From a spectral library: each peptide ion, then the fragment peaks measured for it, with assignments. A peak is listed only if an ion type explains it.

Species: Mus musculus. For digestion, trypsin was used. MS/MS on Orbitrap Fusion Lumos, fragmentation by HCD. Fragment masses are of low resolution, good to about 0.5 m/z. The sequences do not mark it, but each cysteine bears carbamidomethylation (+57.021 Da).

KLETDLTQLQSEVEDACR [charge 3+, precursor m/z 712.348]
- 965.38 | 1000 = y8
- 650.21 | 907 = y5
- 929.42 | 822 = b8
- 749.28 | 685 = y6
- 700.37 | 408 = b6
- 521.16 | 395 = y4
- 878.30 | 331 = y7
- 1093.36 | 290 = y9
- 406.20 | 265 = y3
- 801.39 | 264 = b7
- 783.43 | 263 = b7-H2O
- 1042.51 | 261 = b9
- 587.26 | 243 = b5
- 242.18 | 237 = b2
- 175.16 | 216 = y1
- 912.39 | 186 = b8-NH3
- 371.22 | 157 = b3
- 483.21 | 145 = y8++
- 521.78 | 140 = b9++
- 913.45 | 137 = b8-NH3 M+1
- 911.41 | 123 = b8-H2O
- 588.19 | 121 = b5 M+1
- 1170.51 | 112 = b10
How sure: high, 99%

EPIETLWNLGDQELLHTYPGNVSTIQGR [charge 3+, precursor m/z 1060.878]
- 1250.03 | 1000 = y22++
- 1157.00 | 569 = y21++
- 1028.51 | 494 = y10
- 1043.41 | 345 = y19++
- 1306.60 | 292 = y23++
- 1421.66 | 267 = y25++
- 1100.05 | 244 = y20++
- 1357.10 | 233 = y24++
- 1029.47 | 222 = y10 M+1
- 552.16 | 158 = b5-H2O
- 1292.51 | 145 = y12
- 1429.58 | 134 = y13
- 1191.51 | 123 = y11
- 665.26 | 112 = b6-H2O
- 851.32 | 100 = b7-H2O
- 1293.62 | 97 = y12 M+1
- 451.13 | 90 = b4-H2O
- 956.97 | 90 = y17++
- 1078.47 | 74 = b9-H2O
- 661.36 | 72 = y6
- 1192.37 | 71 = y11 M+1
- 852.42 | 66 = b7-H2O M+1
- 1430.58 | 64 = y13 M+1
- 1011.56 | 57 = y10-NH3
- 1014.53 | 54 = y18++
- 199.12 | 54 = a2
- 340.24 | 51 = b3
- 570.17 | 49 = b5
How sure: fairly high, 90%